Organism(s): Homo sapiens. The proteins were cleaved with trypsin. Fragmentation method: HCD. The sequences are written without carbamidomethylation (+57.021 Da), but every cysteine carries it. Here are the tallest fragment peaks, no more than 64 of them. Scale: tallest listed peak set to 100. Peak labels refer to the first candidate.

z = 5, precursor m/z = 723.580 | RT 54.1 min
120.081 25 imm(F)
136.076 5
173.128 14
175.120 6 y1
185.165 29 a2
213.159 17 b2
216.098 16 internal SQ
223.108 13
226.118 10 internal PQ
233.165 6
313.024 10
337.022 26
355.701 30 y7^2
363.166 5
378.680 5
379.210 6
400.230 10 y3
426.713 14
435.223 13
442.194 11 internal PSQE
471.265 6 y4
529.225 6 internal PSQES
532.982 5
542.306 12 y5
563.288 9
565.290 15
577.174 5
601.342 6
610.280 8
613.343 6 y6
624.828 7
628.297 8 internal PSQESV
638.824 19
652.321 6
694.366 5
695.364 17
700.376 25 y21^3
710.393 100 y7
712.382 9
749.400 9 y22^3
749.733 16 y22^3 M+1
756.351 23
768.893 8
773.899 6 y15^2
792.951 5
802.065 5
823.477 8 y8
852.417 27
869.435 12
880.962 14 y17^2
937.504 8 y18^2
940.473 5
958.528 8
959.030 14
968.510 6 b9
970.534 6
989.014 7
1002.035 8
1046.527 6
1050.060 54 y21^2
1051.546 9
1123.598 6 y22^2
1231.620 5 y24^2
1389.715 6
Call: VIPSQESVQLASQ[Deamidated]FPGAITLTHSGGHFIPAAAPQR
Reliability: 70%
Runners-up: VIPSQESVQLASQFPGAITLTHSGGHFIPAAAPQR with an M+1 precursor - 5%; VIPSQESVQ[Deamidated]LASQFPGAITLTHSGGHFIPAAAPQR - 5%; VIPSQ[Deamidated]ESVQLASQFPGAITLTHSGGHFIPAAAPQR - 5%
Protein's organism: Homo sapiens; Measured neutral mass: 3612.864 Da